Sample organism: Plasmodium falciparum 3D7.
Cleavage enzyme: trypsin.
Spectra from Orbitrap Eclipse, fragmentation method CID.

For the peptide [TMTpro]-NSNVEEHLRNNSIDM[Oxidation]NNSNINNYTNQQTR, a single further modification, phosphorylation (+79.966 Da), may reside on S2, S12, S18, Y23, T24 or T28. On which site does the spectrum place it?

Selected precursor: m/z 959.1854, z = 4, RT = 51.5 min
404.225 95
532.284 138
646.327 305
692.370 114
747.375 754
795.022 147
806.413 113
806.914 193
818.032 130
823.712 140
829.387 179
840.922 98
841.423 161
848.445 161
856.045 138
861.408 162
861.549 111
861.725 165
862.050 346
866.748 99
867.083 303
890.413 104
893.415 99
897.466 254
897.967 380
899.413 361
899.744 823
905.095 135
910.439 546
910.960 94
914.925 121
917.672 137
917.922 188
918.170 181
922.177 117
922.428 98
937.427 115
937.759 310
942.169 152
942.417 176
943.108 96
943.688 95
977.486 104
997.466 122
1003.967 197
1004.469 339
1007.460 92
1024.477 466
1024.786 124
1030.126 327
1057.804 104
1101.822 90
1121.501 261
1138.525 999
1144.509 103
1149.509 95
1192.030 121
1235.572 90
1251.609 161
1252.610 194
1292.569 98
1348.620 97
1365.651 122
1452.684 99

Modified at S12: [TMTpro]-NSNVEEHLRNNS[Phospho]IDM[Oxidation]NNSNINNYTNQQTR. Compatible with b14 2+ at 1003.967 and y12 at 1452.684: S12. Not compatible: S18. On the basis of b9 2+ at 692.370, b11 2+ at 806.413 and b5 at 848.445, the site that fits is S12, not S2. Placement on S12 fits y7 at 910.439, y8 at 1024.477 and y9 at 1138.525; placement on Y23 does not.

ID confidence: firm, 99%
Assigned peaks: 404.225 y3 | 532.284 y4 | 646.327 y5 | 747.375 y6 | 910.439 y7 | 1024.477 y8 | 1138.525 y9 | 1251.609 y10 | 1365.651 y11 | 1452.684 y12 | 848.445 b5 | 977.486 b6 | 692.370 b9 2+ | 806.413 b11 2+ | 1003.967 b14 2+ | 1348.620 b20 2+ | 899.413 b20 3+ | 937.427 b21 3+ | 893.415 y7-NH3 | 1007.460 y8-NH3 | 1121.501 y9-NH3 | 840.922 b12-H3PO4 2+ | 897.466 b13-H3PO4 2+ | 806.914 b11 2+ M+1 | 841.423 b12-H3PO4 2+ M+1 | 897.967 b13-H3PO4 2+ M+1 | 899.744 b20 3+ M+1 | 937.759 b21 3+ M+1 | 1004.469 b14 2+ M+1 | 1252.610 y10 M+1